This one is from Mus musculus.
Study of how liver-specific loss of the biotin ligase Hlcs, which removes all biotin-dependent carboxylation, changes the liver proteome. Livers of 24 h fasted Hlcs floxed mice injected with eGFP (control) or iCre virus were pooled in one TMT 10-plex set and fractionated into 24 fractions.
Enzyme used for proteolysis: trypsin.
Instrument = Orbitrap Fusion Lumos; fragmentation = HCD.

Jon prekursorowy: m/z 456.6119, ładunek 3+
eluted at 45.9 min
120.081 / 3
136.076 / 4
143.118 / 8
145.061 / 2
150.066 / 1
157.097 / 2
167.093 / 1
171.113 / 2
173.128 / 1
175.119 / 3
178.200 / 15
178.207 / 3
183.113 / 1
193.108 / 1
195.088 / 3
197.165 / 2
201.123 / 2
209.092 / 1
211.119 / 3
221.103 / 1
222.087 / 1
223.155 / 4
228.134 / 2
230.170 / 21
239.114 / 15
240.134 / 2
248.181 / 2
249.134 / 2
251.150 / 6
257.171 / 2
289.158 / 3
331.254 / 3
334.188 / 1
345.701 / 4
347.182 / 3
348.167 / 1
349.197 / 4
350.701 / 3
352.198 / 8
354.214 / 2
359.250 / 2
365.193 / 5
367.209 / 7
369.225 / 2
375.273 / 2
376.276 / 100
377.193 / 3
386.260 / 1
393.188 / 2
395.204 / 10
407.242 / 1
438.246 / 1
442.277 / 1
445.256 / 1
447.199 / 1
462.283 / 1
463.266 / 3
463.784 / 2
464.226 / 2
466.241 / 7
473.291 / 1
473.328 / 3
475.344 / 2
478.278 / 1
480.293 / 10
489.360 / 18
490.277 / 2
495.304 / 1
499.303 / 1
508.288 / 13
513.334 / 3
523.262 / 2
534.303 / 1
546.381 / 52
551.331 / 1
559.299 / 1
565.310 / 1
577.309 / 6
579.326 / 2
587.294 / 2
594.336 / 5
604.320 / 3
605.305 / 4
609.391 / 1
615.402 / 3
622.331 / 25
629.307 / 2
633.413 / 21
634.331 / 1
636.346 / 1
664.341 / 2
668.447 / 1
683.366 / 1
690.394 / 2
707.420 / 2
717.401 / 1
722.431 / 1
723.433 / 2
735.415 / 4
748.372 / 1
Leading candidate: GVTHLNISGLK(tmt) (confident, 99%)
Modified residues: a TMT 6/10/11-plex tag on K11
Molecular formula: C58[13C]4H107N16[15N]O17
Calculated monoisotopic mass: 1366.8135 Da
Cleavages seen: 8 of 10
Species: Mus musculus
Observed mass: 1366.814 Da
Stretches of unproven order: G1-V2, T3-H4
Labelled peaks:
143.12: int. GL-CO
145.06: int. SG
157.10: b2
171.11: int. GL
173.13: int. VT-CO
183.11: int. VT-H2O
201.12: int. VT
211.12: int. TH-CO
221.10: int. TH-H2O
223.16: int. HL-CO
228.13: int. LN
230.17: cleaved tag
239.11: int. TH
240.13: b3-H2O
251.15: int. HL
334.19: int. THL-H2O
352.20: int. THL
359.25: y1-NH3
365.19: int. HLN
367.21: a4
376.28: y1
377.19: b4-H2O
395.20: b4
466.24: int. THLN
478.28: int. HLNI
480.29: a5
489.36: y2
490.28: b5-H2O
508.29: b5
546.38: y3
594.34: a6
604.32: b6-H2O
605.31: b6-NH3
615.40: y4-H2O
622.33: b6
633.41: y4
707.42: a7
717.40: b7-H2O
735.42: b7